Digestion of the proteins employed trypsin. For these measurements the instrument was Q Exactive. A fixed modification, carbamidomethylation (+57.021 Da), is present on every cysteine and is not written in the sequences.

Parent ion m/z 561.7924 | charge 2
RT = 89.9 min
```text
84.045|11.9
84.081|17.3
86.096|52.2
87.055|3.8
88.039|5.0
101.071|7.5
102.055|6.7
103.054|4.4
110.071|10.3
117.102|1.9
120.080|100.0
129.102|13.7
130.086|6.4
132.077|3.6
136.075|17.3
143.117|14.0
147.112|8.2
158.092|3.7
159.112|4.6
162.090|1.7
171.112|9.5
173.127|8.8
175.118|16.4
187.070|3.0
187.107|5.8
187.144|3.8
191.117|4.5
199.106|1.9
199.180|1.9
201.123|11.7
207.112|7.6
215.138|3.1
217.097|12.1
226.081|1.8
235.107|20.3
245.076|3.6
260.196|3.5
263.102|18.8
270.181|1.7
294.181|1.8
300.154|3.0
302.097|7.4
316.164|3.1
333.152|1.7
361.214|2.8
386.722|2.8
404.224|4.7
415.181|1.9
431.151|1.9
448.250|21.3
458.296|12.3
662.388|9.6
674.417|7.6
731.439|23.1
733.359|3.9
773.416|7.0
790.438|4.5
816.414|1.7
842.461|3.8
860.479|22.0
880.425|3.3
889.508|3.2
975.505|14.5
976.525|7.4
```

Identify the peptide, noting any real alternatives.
{"FDEGLLSSVR": "near certain"}

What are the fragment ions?
y1 +R 175.118
y3 +SV 361.214
y4 +S 448.250
y6 +LL 674.417
y7 +G 731.439
y8 +E 860.479
y9 +D 975.505
b2 +FD 263.102
y1-NH3 158.092
b4-H2O 431.151
a2 235.107
int GL-CO 143.117
int SV-CO 159.112
int GL 171.112
int LS-CO 173.127
int EG 187.070
int SV 187.107
int LS 201.123
int DE 245.076
int EGL 300.154
int DEG 302.097
int DEGL 415.181
E-H2O immonium 84.045
L/I immonium 86.096
D immonium 88.039
E immonium 102.055
F immonium 120.080

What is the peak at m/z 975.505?
m/z 975.505 is y9: the last 9 residues (DEGLLSSVR), charge 1+.

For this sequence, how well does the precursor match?
By calculation the m/z is 561.7931, which means an error of -1.3 ppm.

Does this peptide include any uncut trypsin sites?
No.

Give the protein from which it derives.
ADP-ribosyl cyclase/cyclic ADP-ribose hydrolase (MEDL_7512, A0A8S3QEN3), residues 659 to 668; the same sequence is also encoded elsewhere (other genes: 2).